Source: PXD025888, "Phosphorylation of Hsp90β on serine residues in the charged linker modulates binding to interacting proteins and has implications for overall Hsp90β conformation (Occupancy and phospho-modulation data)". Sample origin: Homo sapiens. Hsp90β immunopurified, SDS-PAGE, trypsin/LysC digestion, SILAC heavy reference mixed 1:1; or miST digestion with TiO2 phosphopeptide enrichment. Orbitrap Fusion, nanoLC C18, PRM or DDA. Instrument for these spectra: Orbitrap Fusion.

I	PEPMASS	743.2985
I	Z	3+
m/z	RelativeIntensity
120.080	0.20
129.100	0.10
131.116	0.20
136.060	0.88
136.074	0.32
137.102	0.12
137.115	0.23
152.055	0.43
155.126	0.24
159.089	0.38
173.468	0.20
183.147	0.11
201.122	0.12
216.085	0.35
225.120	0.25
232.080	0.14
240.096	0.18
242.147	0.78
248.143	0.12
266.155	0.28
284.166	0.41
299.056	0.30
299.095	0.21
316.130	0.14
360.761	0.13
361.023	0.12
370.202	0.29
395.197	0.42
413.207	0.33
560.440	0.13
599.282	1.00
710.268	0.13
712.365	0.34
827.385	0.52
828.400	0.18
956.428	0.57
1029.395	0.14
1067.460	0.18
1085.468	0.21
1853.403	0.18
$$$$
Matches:
1. IQQFDDGGS(ph)DEEDIWEEK(+8) 99%
Elemental formula: C85[13C]6H131N20[15N]2O41P; Calculated mass: 2226.8722 Da; Bond coverage: 10 of 17; Protein match: Serine/threonine-protein phosphatase 6 regulatory subunit 3 (PPP6R3, Q5H9R7); Location: 609-626; Organism: Homo sapiens; Measured neutral mass: 2226.874 Da; Residues the ladder does not order: I1-Q2, F4-D10
Fragment annotation:
155.13	y1
284.17	y2
413.21	y3
599.28	y4
712.37	y5
827.39	y6
956.43	y7
1085.47	y8
242.15	b2
370.20	b3
137.12	y1-H2O
266.16	y2-H2O
395.20	y3-H2O
1067.46	y8-H2O
225.12	b2-NH3
316.13	int WE
120.08	immonium F
159.09	immonium W
828.40	y6+i